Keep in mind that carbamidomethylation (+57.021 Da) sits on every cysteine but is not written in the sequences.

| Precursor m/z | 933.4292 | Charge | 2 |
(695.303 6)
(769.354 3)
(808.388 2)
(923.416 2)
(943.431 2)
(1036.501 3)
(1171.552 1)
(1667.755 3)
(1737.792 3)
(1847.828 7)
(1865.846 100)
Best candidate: GAAEDGDK(hib)LDIGNTEM(ox)K (long shot, 35%)
Assignments: 695.303 is y6 | 769.354 is y13(2+) | 808.388 is y7 | 923.416 is y8 | 943.431 is b9 | 1036.501 is y9 | 1171.552 is b11 | 1737.792 is y15 | 1865.846 is parent

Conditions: Species: Mus musculus. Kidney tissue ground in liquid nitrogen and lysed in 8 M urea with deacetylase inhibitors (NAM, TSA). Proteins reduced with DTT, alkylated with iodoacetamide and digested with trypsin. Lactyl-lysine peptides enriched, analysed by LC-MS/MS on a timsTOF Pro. Experimental condition: material: kidney. The enzyme used for digestion was trypsin. For these measurements the instrument was timsTOF Pro. Peaks come from MaxQuant's processed lists, in which most multiply charged fragments are given as 1+.